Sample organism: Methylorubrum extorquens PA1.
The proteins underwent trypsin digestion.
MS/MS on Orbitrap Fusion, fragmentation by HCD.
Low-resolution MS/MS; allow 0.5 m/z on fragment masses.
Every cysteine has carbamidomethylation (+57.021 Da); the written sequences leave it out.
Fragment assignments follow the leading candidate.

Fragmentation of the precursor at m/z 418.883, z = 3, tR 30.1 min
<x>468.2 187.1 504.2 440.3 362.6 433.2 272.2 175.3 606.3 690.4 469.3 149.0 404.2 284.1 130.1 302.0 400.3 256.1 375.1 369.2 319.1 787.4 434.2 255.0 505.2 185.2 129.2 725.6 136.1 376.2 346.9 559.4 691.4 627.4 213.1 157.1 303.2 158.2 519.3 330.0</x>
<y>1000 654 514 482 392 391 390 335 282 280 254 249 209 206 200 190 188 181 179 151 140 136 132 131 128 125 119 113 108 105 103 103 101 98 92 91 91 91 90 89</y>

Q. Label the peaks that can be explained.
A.
175.3 → y1 +R
433.2 → y4 +GSN
504.2 → y5 +A
690.4 → y6 +W
787.4 → y7 +P
272.2 → b2 +RD
369.2 → b3 +P
185.2 → b3++
468.2 → b4 +V
440.3 → b8++
157.1 → y1-H2O
434.2 → y4 13C
469.3 → b4 13C
505.2 → y5 13C
691.4 → y6 13C

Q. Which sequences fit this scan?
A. RDPVPWAGSNR (confident)